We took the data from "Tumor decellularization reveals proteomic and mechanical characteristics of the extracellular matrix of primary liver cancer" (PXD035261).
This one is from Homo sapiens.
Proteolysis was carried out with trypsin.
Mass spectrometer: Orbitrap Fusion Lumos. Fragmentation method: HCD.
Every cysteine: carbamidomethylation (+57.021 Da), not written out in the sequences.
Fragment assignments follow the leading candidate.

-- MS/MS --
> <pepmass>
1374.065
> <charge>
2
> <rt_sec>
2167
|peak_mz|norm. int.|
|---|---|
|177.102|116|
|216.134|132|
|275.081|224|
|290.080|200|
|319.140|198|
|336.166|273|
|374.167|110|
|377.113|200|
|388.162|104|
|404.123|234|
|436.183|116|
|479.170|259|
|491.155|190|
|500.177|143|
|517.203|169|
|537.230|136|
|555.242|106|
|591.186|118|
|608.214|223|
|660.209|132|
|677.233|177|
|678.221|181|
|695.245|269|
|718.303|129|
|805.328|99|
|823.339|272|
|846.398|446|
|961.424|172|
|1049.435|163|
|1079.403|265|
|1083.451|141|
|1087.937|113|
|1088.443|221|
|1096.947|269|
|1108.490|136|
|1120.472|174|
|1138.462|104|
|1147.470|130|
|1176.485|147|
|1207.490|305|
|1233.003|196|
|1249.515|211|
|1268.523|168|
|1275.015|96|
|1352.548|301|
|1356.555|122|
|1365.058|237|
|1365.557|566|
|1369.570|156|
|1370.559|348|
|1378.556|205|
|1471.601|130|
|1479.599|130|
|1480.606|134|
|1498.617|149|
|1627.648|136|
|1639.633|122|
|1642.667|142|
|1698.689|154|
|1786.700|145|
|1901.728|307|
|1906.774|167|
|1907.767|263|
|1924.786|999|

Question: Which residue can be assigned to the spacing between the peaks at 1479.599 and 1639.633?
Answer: Gap: 160.034 | Match: cysteine (C) with carbamidomethylation | Residue mass: 160.031

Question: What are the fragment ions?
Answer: y5 at 555.242, y6 +Y at 718.303, y7 +K at 846.398, y8 +D at 961.424, y9 +F at 1108.490, y10 +C at 1268.523, y11 +T at 1369.570, y12 +E at 1498.617, y13 +E at 1627.648, y14 +A at 1698.689, y16 +PE at 1924.786, b3 +GFN at 319.140, b4 +C at 479.170, b5 +E at 608.214, b6 +S at 695.245, b7 +K at 823.339, b9 +PE at 1049.435, b10 +A at 1120.472, b11 +E at 1249.515, b12 +E at 1378.556, b13 +T at 1479.599, b14 +C at 1639.633, b15 +F at 1786.700, b16 +D at 1901.728, b18^2 +KY at 1096.947, b19^2 +T at 1147.470, b21^2 +GN at 1233.003, y4-H2O at 436.183, y5-H2O at 537.230, y11-NH3 at 1352.548, y12-H2O at 1480.606, y16-H2O at 1906.774, y16-NH3 at 1907.767, b5-NH3 at 591.186, b6-H2O at 677.233, b6-NH3 at 678.221, b7-H2O at 805.328, b18-H2O^2 at 1087.937, b18-NH3^2 at 1088.443, b19-H2O^2 at 1138.462, b22-NH3^2 at 1275.015, a2 at 177.102, precursor-H2O^2 at 1365.058, precursor-NH3^2 at 1365.557, internal SK at 216.134, internal NC at 275.081, internal CE at 290.080, internal TGNT at 374.167, internal CES at 377.113, internal NCE at 404.123, internal NCES at 491.155

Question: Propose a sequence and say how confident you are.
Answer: GFNCESKPEAEETCFDKYTGNTY
Confidence: very strong